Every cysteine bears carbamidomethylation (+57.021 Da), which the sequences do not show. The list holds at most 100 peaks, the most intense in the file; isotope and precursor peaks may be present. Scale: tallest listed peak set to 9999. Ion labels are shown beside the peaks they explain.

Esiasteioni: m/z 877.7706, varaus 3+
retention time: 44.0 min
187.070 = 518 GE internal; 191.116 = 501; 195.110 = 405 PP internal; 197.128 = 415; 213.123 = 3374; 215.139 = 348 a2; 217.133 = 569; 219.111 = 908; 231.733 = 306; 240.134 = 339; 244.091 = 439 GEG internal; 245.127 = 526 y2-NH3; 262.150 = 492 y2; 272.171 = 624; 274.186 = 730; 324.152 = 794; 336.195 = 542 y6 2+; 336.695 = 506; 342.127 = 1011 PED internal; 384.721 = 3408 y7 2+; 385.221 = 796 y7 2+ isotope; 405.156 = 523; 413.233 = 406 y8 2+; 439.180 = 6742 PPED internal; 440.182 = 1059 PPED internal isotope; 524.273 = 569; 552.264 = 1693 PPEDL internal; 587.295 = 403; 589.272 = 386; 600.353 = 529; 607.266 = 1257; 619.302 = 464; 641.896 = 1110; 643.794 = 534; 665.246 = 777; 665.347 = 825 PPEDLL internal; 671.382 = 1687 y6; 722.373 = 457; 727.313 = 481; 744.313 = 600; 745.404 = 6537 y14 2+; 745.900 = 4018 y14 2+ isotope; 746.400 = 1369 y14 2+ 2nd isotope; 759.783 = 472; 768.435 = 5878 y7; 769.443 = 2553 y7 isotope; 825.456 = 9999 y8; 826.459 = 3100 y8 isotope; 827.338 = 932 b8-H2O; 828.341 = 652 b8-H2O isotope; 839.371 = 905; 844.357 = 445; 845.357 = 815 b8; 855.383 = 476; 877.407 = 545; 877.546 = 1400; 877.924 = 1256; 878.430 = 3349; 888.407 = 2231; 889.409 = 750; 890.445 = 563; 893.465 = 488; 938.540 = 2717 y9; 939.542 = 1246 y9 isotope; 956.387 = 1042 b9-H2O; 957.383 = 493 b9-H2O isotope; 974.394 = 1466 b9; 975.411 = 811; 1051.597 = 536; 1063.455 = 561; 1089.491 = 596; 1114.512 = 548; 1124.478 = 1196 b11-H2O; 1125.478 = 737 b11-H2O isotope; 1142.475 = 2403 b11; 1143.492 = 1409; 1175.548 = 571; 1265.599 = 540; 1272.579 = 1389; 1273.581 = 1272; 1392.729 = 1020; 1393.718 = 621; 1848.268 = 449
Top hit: ELGEGEETEPAPPEDLLGPPQALSR - 0.90
Calculated monoisotopic mass: 2630.2712 Da | Intensity explained: 63% | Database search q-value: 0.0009 | Neutral mass: 2630.290 Da

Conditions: organism=Canis lupus lupus. Proteins extracted in urea/TEAB with protease inhibitor (EasyPep kit), reduced with TCEP, alkylated with iodoacetamide, digested 3 h, cleaned up, dried and resuspended in 0.1% formic acid; analysed on a Q Exactive. Experimental condition: material: periodontal ligament stem cells. Enzyme: trypsin. The peptides were measured on Q Exactive.